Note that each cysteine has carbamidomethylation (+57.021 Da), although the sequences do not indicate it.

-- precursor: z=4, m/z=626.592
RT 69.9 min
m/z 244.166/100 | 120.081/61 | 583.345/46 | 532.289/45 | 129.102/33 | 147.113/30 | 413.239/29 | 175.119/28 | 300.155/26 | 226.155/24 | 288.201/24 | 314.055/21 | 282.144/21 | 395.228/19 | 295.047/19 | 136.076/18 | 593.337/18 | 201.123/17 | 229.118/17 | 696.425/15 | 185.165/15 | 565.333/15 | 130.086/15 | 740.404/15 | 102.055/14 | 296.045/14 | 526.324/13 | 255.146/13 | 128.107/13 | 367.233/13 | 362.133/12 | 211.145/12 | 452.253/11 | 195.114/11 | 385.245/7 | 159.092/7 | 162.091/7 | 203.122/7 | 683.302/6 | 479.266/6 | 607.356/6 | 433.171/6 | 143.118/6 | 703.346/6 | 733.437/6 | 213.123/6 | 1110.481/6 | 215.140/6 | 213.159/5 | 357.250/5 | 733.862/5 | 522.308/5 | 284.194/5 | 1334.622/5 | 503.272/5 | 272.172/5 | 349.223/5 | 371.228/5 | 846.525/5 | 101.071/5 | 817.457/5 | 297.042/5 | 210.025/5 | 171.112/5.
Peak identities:
ion	m/z
immonium E	102.055
a1	128.107
y1-18	129.102
y1-17	130.086
y1	147.113
immonium W	159.092
b2-18	195.114
b2	213.123
y2-18	226.155
y2	244.166
b3-18	282.144
b3	300.155
y3	357.250
int(GSLI)	371.228
a4	385.245
b4-18	395.228
b4	413.239
b5	526.324
b6-18	565.333
b6	583.345
b7	696.425
y12^2	733.862
Sequences that fit:
- [+42.0106]-LGSLIGLIVEEGEDWKHVEIPK	90%
Elemental formula: C115H183N27O35
Share of listed intensity explained: 48%
Cleavages seen: 10 of 21
Protein match: Pyruvate dehydrogenase protein X component, mitochondrial (PDHX, O00330)
Taxon: Homo sapiens
Neutral mass: 2502.339 Da
Order taken from the database: L1-G2, I8-E10, E11-E19

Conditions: Source organism: Homo sapiens. Sample details: material: ejaculated spermatozoa. The proteins were cleaved with trypsin. Precursors were fragmented using HCD.